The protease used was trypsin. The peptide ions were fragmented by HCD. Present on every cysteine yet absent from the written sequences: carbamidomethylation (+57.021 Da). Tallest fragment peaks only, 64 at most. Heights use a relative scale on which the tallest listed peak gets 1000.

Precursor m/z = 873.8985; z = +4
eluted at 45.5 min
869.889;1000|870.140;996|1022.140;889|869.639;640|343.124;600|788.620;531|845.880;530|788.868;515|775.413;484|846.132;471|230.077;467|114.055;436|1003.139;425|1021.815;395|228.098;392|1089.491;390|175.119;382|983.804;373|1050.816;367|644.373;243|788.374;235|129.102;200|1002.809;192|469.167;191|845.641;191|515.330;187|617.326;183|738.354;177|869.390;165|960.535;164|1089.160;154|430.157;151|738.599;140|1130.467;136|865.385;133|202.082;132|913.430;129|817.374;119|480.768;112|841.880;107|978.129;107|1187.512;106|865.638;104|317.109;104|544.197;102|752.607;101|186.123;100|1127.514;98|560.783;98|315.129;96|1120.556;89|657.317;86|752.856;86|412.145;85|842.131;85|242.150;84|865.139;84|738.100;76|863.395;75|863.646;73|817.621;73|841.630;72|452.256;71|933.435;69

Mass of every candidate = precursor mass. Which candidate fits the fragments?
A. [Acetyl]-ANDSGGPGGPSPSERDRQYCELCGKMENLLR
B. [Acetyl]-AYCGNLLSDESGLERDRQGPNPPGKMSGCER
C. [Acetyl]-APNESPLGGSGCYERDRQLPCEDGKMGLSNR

A - [Acetyl]-ANDSGGPGGPSPSERDRQYCELCGKMENLLR. Tally of matched b and y ions: 23 for A, 2 for B and 2 for C.

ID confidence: 99%
Labelled peaks:
| m/z | ion |
|---|---|
| 114.055 | b1 |
| 175.119 | y1 |
| 186.123 | int(GK) |
| 202.082 | int(SGG) |
| 228.098 | b2 |
| 230.077 | int(ND) |
| 315.129 | a3 |
| 317.109 | int(NDS) |
| 343.124 | b3 |
| 412.145 | b4-H2O |
| 430.157 | b4 |
| 452.256 | y7 2+ |
| 469.167 | b5-H2O |
| 480.768 | y8 2+ |
| 515.330 | y4 |
| 544.197 | b6 |
| 560.783 | y9 2+ |
| 617.326 | y10 2+ |
| 644.373 | y5 |
| 657.317 | y15 3+ |
| 752.856 | y12-H2O 2+ |
| 775.413 | y6 |
| 869.390 | precursor-H2O 4+ |
| 869.639 | precursor-NH3 4+ |
| 869.889 | precursor-NH3 4+ isotope |
| 870.140 | precursor-NH3 4+ 2nd isotope |
| 913.430 | y22 3+ |
| 960.535 | y8 |
| 983.804 | y25 3+ |
| 1002.809 | y26 3+ |
| 1003.139 | y26 3+ isotope |
| 1021.815 | y27 3+ |
| 1050.816 | y28 3+ |
| 1089.160 | y29 3+ |
| 1089.491 | y29 3+ isotope |
| 1120.556 | y9 |
| 1130.467 | b21 2+ |